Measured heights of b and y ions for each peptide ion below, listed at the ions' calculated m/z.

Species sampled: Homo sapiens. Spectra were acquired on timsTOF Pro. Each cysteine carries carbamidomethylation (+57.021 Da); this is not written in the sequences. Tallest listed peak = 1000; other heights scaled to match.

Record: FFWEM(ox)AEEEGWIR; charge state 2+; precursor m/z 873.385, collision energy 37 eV
288.203 (Intensität 1000) <y2>
295.144 (Intensität 308) <b2>
474.282 (Intensität 538) <y3>
481.223 (Intensität 542) <b3>
531.304 (Intensität 762) <y4>
610.266 (Intensität 794) <b4>
660.346 (Intensität 491) <y5>
757.301 (Intensität 411) <b5>
789.389 (Intensität 182) <y6>
828.339 (Intensität 622) <b6>
918.432 (Intensität 421) <y7>
989.469 (Intensität 397) <y8>
1136.504 (Intensität 210) <y9>
1265.547 (Intensität 299) <y10>

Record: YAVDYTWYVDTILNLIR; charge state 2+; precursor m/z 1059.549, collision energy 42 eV
288.203 (Intensität 1000) <y2>
515.330 (Intensität 685) <y4>
713.314 (Intensität 707) <b6>
842.546 (Intensität 261) <y7>
899.393 (Intensität 837) <b7>
957.573 (Intensität 598) <y8>
1056.641 (Intensität 272) <y9>

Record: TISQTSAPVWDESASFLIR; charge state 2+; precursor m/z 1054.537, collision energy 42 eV
215.139 (Intensität 326) <b2>
288.203 (Intensität 378) <y2>
302.171 (Intensität 158) <b3>
401.287 (Intensität 581) <y3>
430.230 (Intensität 330) <b4>
531.277 (Intensität 722) <b5>
548.355 (Intensität 265) <y4>
618.309 (Intensität 165) <b6>
635.388 (Intensität 31) <y5>
689.346 (Intensität 1000) <b7>
706.425 (Intensität 309) <y6>
786.399 (Intensität 230) <b8>
793.457 (Intensität 416) <y7>
885.468 (Intensität 481) <b9>
922.499 (Intensität 210) <y8>
1037.526 (Intensität 72) <y9>
1071.547 (Intensität 261) <b10>
1186.574 (Intensität 213) <b11>
1223.605 (Intensität 186) <y10>
1419.727 (Intensität 313) <y12>
1490.764 (Intensität 93) <y13>
1560.718 (Intensität 79) <b15>
1577.796 (Intensität 31) <y14>
1678.844 (Intensität 254) <y15>

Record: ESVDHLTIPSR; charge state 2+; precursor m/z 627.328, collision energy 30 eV
359.204 (Intensität 668) <y3>
472.288 (Intensität 1000) <y4>
568.236 (Intensität 902) <b5>
573.336 (Intensität 707) <y5>
681.320 (Intensität 701) <b6>
686.420 (Intensität 446) <y6>
782.368 (Intensität 652) <b7>
823.478 (Intensität 598) <y7>
895.452 (Intensität 49) <b8>
938.505 (Intensität 348) <y8>
992.505 (Intensität 54) <b9>

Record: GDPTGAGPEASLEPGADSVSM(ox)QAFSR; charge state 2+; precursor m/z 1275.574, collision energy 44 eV
499.215 (Intensität 1000) <b6>
556.236 (Intensität 953) <b7>
782.332 (Intensität 528) <b9>
853.369 (Intensität 972) <b10>
1053.485 (Intensität 226) <b12>
1279.580 (Intensität 623) <b14>

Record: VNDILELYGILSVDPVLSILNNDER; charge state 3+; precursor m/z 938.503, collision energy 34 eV
304.162 (Intensität 48) <y2>
329.146 (Intensität 567) <b3>
442.230 (Intensität 674) <b4>
480.741 (Intensität 893) <y8²⁺>
555.314 (Intensität 337) <b5>
647.274 (Intensität 1000) <y5>
684.356 (Intensität 267) <b6>
692.857 (Intensität 695) <y12²⁺>
742.391 (Intensität 588) <y13²⁺>
760.358 (Intensität 754) <y6>
785.907 (Intensität 449) <y14²⁺>
797.440 (Intensität 273) <b7>
842.449 (Intensität 401) <y15²⁺>
873.442 (Intensität 497) <y7>
927.502 (Intensität 802) <y17²⁺>
960.474 (Intensität 770) <y8>
960.504 (Intensität 48) <b8>
1017.525 (Intensität 251) <b9>
1065.576 (Intensität 476) <y19²⁺>
1073.559 (Intensität 412) <y9>
1130.609 (Intensität 257) <b10>
1243.693 (Intensität 48) <b11>

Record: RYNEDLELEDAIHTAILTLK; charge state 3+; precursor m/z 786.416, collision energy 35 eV
260.197 (Intensität 297) <y2>
320.172 (Intensität 309) <b2>
361.245 (Intensität 260) <y3>
396.188 (Intensität 339) <b6²⁺>
434.215 (Intensität 76) <b3>
448.782 (Intensität 425) <y8²⁺>
460.709 (Intensität 443) <b7²⁺>
474.329 (Intensität 550) <y4>
505.324 (Intensität 336) <y9²⁺>
517.251 (Intensität 272) <b8²⁺>
540.842 (Intensität 239) <y10²⁺>
563.257 (Intensität 80) <b4>
581.772 (Intensität 361) <b9²⁺>
587.413 (Intensität 144) <y5>
598.356 (Intensität 361) <y11²⁺>
639.286 (Intensität 358) <b10²⁺>
658.450 (Intensität 239) <y6>
662.877 (Intensität 468) <y12²⁺>
674.804 (Intensität 336) <b11²⁺>
678.284 (Intensität 300) <b5>
719.419 (Intensität 229) <y13²⁺>
731.346 (Intensität 242) <b12²⁺>
759.497 (Intensität 419) <y7>
783.940 (Intensität 303) <y14²⁺>
791.368 (Intensität 318) <b6>
799.876 (Intensität 826) <b13²⁺>
840.483 (Intensität 245) <y15²⁺>
850.400 (Intensität 235) <b14²⁺>
885.918 (Intensität 177) <b15²⁺>
896.556 (Intensität 1000) <y8>
920.411 (Intensität 251) <b7>
942.460 (Intensität 437) <b16²⁺>
999.002 (Intensität 395) <b17²⁺>
1009.640 (Intensität 55) <y9>
1033.495 (Intensität 205) <b8>
1049.526 (Intensität 345) <b18²⁺>
1080.678 (Intensität 28) <y10>
1106.068 (Intensität 138) <b19²⁺>
1162.537 (Intensität 168) <b9>
1195.704 (Intensität 147) <y11>
1277.564 (Intensität 83) <b10>
1324.747 (Intensität 95) <y12>
1348.602 (Intensität 199) <b11>
1437.831 (Intensität 141) <y13>
1461.686 (Intensität 119) <b12>

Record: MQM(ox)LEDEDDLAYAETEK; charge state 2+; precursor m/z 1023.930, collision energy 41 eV
377.203 (Intensität 943) <y3>
407.142 (Intensität 525) <b3>
506.246 (Intensität 503) <y4>
520.226 (Intensität 1000) <b4>
577.283 (Intensität 887) <y5>
649.268 (Intensität 514) <b5>
740.346 (Intensität 345) <y6>
764.295 (Intensität 243) <b6>
811.383 (Intensität 316) <y7>
893.338 (Intensität 226) <b7>
924.467 (Intensität 345) <y8>
1039.494 (Intensität 734) <y9>
1123.392 (Intensität 243) <b9>
1307.513 (Intensität 226) <b11>
1398.591 (Intensität 322) <y12>
1470.576 (Intensität 328) <b12>
1527.633 (Intensität 294) <y13>